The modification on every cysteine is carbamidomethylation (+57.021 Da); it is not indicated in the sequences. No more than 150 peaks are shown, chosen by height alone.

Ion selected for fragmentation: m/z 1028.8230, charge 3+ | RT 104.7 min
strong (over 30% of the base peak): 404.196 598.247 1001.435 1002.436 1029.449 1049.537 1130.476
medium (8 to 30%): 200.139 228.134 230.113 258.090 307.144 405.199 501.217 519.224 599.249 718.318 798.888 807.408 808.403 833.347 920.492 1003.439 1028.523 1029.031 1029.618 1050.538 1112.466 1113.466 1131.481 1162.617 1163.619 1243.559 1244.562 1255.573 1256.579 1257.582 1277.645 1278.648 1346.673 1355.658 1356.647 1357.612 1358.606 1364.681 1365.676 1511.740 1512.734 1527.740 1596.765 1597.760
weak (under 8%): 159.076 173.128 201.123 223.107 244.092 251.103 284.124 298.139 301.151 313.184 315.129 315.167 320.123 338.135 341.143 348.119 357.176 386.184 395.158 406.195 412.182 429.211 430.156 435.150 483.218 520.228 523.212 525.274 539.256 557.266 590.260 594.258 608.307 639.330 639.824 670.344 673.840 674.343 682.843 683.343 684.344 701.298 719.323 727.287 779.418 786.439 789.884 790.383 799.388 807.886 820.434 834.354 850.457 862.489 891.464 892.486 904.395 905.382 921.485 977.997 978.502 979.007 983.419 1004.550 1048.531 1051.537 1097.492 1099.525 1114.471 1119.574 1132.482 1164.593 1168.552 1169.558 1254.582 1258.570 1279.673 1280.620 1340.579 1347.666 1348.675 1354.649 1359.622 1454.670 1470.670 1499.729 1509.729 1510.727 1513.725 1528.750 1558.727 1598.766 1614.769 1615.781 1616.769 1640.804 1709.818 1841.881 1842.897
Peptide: SAAAQQLHLEIDSYSLNIEPADQADPCK
Conf.: 99%
Precursor mass error: -1.1 ppm
Matched intensity: 78%
Cleavages seen: 25 of 27
From protein: Interphotoreceptor matrix proteoglycan 1 (IMPG1, Q17R60)
Protein positions: 662-689
Species: Homo sapiens
Observed mass: 3083.447 Da
Order not fixed by the main ion series: S1-A2, C27-K28
Annotated peaks:
159.076 b2
173.128 int SL-CO
200.139 int LN-CO
201.123 int SL
223.107 int SY-CO
228.134 int LN
230.113 b3
244.092 int DQ
251.103 int SY
258.090 int PC
284.124 int PAD
298.139 int EPA
301.151 b4
307.144 y2
315.129 int ADQ
315.167 int SLN
320.123 int SYS-H2O
338.135 int SYS
357.176 int NIE
386.184 y3-H2O
404.196 y3
405.199 y3 M+1
412.182 b5-NH3
429.211 b5
430.156 int DQAD
483.218 int PADQA
501.217 y9²⁺
519.224 y4
520.228 y4 M+1
525.274 b10²⁺
539.256 b6-H2O
557.266 b6
590.260 y5
598.247 int PADQAD
599.249 int PADQAD M+1
639.330 b12²⁺
670.344 b7
673.840 b13-H2O²⁺
674.343 b13-H2O²⁺ M+1
682.843 b13²⁺
683.343 b13²⁺ M+1
701.298 y6-NH3
718.318 y6
719.323 y6 M+1
779.418 a8
798.888 b15-H2O²⁺
799.388 b15-H2O²⁺ M+1
807.408 b8
807.886 b15²⁺
833.347 y7
834.354 y7 M+1
904.395 y8
920.492 b9
977.997 b18²⁺
978.502 b18²⁺ M+1
979.007 b18²⁺ M+2
983.419 y9-H2O
1001.435 y9
1002.436 y9 M+1
1003.439 y9 M+2
1049.537 b10
1050.538 b10 M+1
1051.537 b10 M+2
1112.466 y10-H2O
1113.466 y10-H2O M+1
1114.471 y10-H2O M+2
1130.476 y10
1131.481 y10 M+1
1132.482 y10 M+2
1162.617 b11
1163.619 b11 M+1
1243.559 y11
1244.562 y11 M+1
1277.645 b12
1278.648 b12 M+1
1340.579 y12-NH3
1346.673 b13-H2O
1347.666 b13-H2O M+1
1348.675 b13-H2O M+2
1357.612 y12
1358.606 y12 M+1
1364.681 b13
1365.676 b13 M+1
1454.670 y26-H2O²⁺
1470.670 y13
1509.729 b14-H2O
1510.727 b14-H2O M+1
1511.740 b14-H2O M+2
1512.734 b14-H2O M+3
1527.740 b14
1528.750 b14 M+1
1596.765 b15-H2O
1597.760 b15-H2O M+1
1598.766 b15-H2O M+2
1614.769 b15
1615.781 b15 M+1
1841.881 b17
1842.897 b17 M+1

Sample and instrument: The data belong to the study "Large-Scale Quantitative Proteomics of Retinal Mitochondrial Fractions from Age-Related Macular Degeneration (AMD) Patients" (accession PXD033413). Sample from Homo sapiens. The sample: material: retinal pigment epithelium, organelle-enriched fraction; clinical group: early AMD (Minnesota Grading System stage 2). Proteins were proteolysed with trypsin. MS/MS acquired on Orbitrap Fusion Lumos.